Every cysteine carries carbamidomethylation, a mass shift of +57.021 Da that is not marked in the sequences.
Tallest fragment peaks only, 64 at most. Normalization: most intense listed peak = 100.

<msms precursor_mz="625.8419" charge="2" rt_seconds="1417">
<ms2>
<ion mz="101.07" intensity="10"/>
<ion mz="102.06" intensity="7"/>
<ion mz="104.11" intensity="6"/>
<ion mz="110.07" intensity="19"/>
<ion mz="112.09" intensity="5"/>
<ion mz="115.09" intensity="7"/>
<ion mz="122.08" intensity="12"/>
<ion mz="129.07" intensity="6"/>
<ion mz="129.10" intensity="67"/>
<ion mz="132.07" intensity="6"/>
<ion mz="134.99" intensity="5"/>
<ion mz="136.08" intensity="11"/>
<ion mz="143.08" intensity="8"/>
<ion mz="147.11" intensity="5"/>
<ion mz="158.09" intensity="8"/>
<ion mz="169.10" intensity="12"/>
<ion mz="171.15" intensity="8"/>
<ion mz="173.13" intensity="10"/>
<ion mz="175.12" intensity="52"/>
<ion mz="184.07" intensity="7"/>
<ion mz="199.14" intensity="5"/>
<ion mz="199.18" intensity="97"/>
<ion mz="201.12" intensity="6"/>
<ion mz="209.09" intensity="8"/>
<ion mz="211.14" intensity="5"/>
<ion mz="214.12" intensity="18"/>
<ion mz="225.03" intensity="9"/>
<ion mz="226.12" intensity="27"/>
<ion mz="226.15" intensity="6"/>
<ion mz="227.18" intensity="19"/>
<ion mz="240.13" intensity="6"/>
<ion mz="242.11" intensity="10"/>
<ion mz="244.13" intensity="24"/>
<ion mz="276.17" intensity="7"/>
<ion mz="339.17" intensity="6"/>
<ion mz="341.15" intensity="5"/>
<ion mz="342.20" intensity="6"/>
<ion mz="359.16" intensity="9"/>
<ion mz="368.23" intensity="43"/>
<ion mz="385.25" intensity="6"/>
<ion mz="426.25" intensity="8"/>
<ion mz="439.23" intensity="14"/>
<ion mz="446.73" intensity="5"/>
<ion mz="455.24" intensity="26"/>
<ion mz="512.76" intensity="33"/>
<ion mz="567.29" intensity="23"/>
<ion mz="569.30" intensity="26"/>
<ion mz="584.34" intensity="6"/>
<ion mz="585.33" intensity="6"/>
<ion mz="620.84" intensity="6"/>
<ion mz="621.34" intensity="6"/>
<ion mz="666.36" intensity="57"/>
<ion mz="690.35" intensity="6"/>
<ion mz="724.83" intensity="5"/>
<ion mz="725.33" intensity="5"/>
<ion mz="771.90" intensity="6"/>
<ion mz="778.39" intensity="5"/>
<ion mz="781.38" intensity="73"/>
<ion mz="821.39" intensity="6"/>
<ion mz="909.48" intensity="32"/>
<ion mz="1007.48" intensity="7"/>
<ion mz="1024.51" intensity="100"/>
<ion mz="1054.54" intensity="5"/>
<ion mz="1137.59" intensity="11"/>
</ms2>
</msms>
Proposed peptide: IIDKDVQYTR
Probability: 0.99
Elemental formula: C55H91N15O18; Theoretical neutral mass: 1249.6667 Da; Error: +2.1 ppm; Bonds covered: 9 of 9; Observed mass: 1249.669 Da
Identified fragments: Q immonium = 101.07, R-NH3 immonium = 112.09, Y immonium = 136.08, y1-NH3 = 158.09, y1 = 175.12, a2 = 199.18, b2 = 227.18, int(DK) = 244.13, y2 = 276.17, b3 = 342.20, int(DKD) = 359.16, y3 = 439.23, y7-NH3^2+ = 446.73, y7^2+ = 455.24, y8^2+ = 512.76, y4 = 567.29, y9^2+ = 569.30, b5 = 585.33, y5 = 666.36, y6 = 781.38, y7 = 909.48, y8-NH3 = 1007.48, y8 = 1024.51, y9 = 1137.59

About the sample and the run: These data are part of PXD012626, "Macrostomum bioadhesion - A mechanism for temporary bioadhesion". Organism of origin: Macrostomum lignano. Recorded for this sample: strain: DV1. Protease: trypsin. Fragment spectra were generated by HCD and measured on Q Exactive.